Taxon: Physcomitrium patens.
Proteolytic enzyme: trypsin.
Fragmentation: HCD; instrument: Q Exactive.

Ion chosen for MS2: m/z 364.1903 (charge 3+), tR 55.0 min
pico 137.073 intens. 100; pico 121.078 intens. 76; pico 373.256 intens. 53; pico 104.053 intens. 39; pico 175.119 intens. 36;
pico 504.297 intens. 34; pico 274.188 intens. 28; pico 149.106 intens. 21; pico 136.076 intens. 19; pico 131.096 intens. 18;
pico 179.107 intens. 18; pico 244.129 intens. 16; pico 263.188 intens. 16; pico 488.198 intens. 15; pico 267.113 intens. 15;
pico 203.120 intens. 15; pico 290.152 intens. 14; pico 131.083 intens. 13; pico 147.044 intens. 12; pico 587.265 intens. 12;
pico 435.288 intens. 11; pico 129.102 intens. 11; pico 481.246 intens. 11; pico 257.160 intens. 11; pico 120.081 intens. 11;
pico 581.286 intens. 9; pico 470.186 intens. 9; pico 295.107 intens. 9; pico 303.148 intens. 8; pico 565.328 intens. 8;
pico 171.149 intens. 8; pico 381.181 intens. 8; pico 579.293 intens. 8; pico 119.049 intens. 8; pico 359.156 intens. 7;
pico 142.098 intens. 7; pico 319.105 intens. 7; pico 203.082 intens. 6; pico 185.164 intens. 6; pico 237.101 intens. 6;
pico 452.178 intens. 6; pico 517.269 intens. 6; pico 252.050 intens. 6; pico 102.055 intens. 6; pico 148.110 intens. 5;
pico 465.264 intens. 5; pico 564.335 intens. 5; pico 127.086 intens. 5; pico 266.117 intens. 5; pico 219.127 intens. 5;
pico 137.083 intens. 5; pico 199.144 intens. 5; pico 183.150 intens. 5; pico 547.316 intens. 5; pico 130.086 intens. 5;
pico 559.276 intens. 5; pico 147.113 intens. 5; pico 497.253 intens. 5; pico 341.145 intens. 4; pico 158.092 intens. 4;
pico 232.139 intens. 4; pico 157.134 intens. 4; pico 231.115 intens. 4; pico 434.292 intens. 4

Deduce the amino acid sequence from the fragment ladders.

For the precursor at m/z 364.1903 in charge state 3+, the neutral mass is 1089.549 Da.

y ladder, starting at 19.018 for water plus a proton, read from the C-terminus:
y1 175.119: +156.101 = R
y2 274.188: +99.069 = V
y3 373.256: +99.068 = V
y4 504.297: +131.041 = M
From the last y ion to the intact peptide (MH+): 586.26 = a gap, left open

The b series is read from the N-terminus and starts from a proton (1.007):
b2 244.129: +243.122 = possibly D + K, or R + S
b3 359.156: +115.027 = D
b4 488.198: +129.042 = E
b5 587.265: +99.067 = V

The steps fix <243.122>DEVMVVR, where a mass stands for residues that they leave open.

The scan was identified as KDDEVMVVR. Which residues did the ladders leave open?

243.122: KD, 243.122 by calculation
Peptide mass: 1089.549 Da (calculated).

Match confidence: 99%
Marked peaks: Imm-E = 102.06, Imm-M = 104.05, y1-NH3 = 158.09, y1 = 175.12, b2 = 244.13, y2-NH3 = 257.16, y2 = 274.19, b3-H2O = 341.15, b3 = 359.16, y3 = 373.26, b4-H2O = 470.19, b4 = 488.20, y4 = 504.30, a5 = 559.28, b5 = 587.27